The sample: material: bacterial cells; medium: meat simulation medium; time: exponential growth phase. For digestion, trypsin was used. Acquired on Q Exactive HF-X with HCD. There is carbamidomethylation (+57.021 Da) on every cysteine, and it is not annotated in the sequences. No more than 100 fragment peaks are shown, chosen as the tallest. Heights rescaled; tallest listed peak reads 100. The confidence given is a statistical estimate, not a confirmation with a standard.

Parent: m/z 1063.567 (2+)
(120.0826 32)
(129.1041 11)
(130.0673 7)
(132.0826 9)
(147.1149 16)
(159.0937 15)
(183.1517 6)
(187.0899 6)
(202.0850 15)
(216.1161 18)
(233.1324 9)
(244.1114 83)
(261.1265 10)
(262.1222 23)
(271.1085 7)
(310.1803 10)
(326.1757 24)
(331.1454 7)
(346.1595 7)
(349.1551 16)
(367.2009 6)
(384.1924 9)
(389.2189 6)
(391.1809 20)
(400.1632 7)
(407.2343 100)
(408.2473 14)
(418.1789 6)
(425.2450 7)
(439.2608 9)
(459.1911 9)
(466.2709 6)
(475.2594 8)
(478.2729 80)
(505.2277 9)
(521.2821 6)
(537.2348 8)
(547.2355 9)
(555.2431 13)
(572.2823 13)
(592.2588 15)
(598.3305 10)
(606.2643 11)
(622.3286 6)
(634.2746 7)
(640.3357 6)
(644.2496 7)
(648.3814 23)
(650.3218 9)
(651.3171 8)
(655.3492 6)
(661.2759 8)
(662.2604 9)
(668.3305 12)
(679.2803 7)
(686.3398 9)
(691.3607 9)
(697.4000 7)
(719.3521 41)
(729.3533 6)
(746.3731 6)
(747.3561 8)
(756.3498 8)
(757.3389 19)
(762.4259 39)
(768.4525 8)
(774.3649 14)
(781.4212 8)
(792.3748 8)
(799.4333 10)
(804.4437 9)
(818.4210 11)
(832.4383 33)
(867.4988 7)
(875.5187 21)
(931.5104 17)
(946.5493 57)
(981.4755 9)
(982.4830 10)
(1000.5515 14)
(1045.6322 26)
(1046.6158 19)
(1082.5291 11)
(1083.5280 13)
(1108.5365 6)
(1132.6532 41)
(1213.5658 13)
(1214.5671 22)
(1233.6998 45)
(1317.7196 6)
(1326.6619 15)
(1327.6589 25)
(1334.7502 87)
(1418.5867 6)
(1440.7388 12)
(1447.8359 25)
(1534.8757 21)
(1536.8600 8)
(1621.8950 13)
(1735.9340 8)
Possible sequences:
#1 GWFNSSITTSVAINGIAPYK: high
Mods: none; Monoisotopic mass: 2125.0844 Da; Matched intensity: 56%; Bond coverage: 16 of 19; Residues the ladder does not order: G1-W2, S10-V11, G15-I16
Peak labels: 120.0826 = immonium F; 129.1041 = y1-18; 147.1149 = y1; 159.0937 = immonium W; 202.0850 = internal NS; 216.1161 = a2; 233.1324 = internal PY-28; 244.1114 = b2; 261.1265 = internal PY; 262.1222 = internal FN; 310.1803 = y2; 331.1454 = internal FNS-18; 349.1551 = internal FNS; 391.1809 = b3; 407.2343 = y3; 478.2729 = y4; 505.2277 = b4; 592.2588 = b5; 648.3814 = y6; 661.2759 = b6-18; 662.2604 = b6-17; 762.4259 = y7; 774.3649 = b7-18; 792.3748 = b7; 875.5187 = y8; 946.5493 = y9; 1132.6532 = y11; 1233.6998 = y12; 1317.7196 = y13-17; 1334.7502 = y13; 1447.8359 = y14; 1534.8757 = y15; 1621.8950 = y16; 1735.9340 = y17
Further peaks fit a co-eluting peptide: EGIGDTLIIMTGNSTFAEQK/2 at m/z 1063.05, with 475.2594 = y4; 622.3286 = y5; 799.4333 = b8; 981.4755 = y9; 1082.5291 = y10; 1213.5658 = y11; 1326.6619 = y12